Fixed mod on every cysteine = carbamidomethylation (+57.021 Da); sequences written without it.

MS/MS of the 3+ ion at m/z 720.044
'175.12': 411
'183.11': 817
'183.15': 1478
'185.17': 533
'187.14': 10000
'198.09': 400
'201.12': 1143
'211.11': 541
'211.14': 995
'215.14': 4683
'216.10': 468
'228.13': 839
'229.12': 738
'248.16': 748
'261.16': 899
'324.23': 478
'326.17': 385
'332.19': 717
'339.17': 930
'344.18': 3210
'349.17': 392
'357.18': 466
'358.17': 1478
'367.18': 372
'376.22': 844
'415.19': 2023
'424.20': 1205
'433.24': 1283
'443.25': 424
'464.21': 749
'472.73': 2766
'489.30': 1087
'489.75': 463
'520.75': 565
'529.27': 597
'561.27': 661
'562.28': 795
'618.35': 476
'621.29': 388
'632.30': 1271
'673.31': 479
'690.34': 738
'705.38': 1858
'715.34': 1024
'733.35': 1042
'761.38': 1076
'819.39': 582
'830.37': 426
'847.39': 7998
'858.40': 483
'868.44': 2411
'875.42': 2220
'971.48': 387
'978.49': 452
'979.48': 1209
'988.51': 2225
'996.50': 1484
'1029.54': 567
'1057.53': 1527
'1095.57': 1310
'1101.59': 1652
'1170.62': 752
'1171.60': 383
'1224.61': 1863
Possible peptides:
  RDSTTATNPLLLNAQETANK - 0.99
Mods: none; Elemental formula: C89H152N28O34; Monoisotopic mass: 2157.1026 Da; Bonds covered: 14 of 19; Measured neutral mass: 2157.110 Da; Order not fixed by the main ion series: R1-T5, N19-K20
Peaks accounted for:
'175.12': 411 <unassigned>
'183.11': 817 <unassigned>
'183.15': 1478 <internal PL-CO>
'185.17': 533 <unassigned>
'187.14': 10000 <unassigned>
'198.09': 400 <internal TN-H2O>
'201.12': 1143 <unassigned>
'211.11': 541 <unassigned>
'211.14': 995 <internal PL>
'215.14': 4683 <unassigned>
'216.10': 468 <internal TN>
'228.13': 839 <internal LN>
'229.12': 738 <unassigned>
'248.16': 748 <unassigned>
'261.16': 899 <y2>
'324.23': 478 <internal PLL>
'326.17': 385 <unassigned>
'332.19': 717 <y3>
'339.17': 930 <unassigned>
'344.18': 3210 <unassigned>
'349.17': 392 <unassigned>
'357.18': 466 <unassigned>
'358.17': 1478 <b7-H2O²⁺>
'367.18': 372 <b7²⁺>
'376.22': 844 <unassigned>
'415.19': 2023 <b8-H2O²⁺>
'424.20': 1205 <b8²⁺>
'433.24': 1283 <y4>
'443.25': 424 <unassigned>
'464.21': 749 <b9-NH3²⁺>
'472.73': 2766 <b9²⁺>
'489.30': 1087 <unassigned>
'489.75': 463 <unassigned>
'520.75': 565 <b10-NH3²⁺>
'529.27': 597 <b10²⁺>
'561.27': 661 <b5>
'562.28': 795 <y5>
'618.35': 476 <unassigned>
'621.29': 388 <unassigned>
'632.30': 1271 <b6>
'673.31': 479 <y6-NH3>
'690.34': 738 <y6>
'705.38': 1858 <unassigned>
'715.34': 1024 <b7-H2O>
'733.35': 1042 <b7>
'761.38': 1076 <y7>
'819.39': 582 <a8>
'830.37': 426 <b8-NH3>
'847.39': 7998 <b8>
'858.40': 483 <y8-NH3>
'868.44': 2411 <unassigned>
'875.42': 2220 <y8>
'971.48': 387 <y9-NH3>
'978.49': 452 <unassigned>
'979.48': 1209 <unassigned>
'988.51': 2225 <y9>
'996.50': 1484 <unassigned>
'1029.54': 567 <unassigned>
'1057.53': 1527 <b10>
'1095.57': 1310 <unassigned>
'1101.59': 1652 <y10>
'1170.62': 752 <b11>
'1171.60': 383 <unassigned>
'1224.61': 1863 <unassigned>

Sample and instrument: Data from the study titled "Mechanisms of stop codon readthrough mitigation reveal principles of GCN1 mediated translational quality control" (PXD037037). Organisms in this study: Caenorhabditis elegans and Homo sapiens. Proteolysis: trypsin. Instrument used: Q Exactive HF. Fragmentation used: HCD.